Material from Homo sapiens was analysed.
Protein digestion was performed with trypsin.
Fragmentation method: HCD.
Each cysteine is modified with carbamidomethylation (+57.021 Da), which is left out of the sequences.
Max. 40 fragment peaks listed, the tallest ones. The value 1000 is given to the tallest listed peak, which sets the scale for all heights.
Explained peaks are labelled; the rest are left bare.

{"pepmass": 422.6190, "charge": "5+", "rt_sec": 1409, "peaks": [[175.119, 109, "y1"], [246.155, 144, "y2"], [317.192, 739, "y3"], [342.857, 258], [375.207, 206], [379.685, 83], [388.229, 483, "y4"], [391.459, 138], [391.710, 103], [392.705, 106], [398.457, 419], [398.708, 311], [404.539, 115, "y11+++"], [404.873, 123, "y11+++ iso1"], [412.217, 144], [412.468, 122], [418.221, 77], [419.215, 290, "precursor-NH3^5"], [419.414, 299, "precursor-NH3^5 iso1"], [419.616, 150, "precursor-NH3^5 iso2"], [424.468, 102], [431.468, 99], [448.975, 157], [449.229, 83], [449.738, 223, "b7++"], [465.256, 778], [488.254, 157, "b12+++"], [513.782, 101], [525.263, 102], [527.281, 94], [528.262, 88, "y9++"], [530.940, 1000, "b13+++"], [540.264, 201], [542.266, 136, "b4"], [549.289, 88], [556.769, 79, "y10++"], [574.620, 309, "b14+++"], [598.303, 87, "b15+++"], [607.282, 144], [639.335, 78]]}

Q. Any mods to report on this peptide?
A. None.

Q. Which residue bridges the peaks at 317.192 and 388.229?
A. The observed gap, 71.037, agrees with the residue mass of alanine (A), 71.037.

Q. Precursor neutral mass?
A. The neutral mass is 2108.059 Da, from (m/z − 1.00728) × 5.

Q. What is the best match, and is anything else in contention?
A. {"RQQELKDVGHRDQMAAAR": "near certain"}

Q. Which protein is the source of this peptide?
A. Catenin alpha-1 (CTNNA1, P35221), residues 194 to 211.

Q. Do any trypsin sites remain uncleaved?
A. missed=3; after R1, K6 and R11.

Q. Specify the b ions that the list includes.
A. b4, b7, b12, b13, b14 and b15.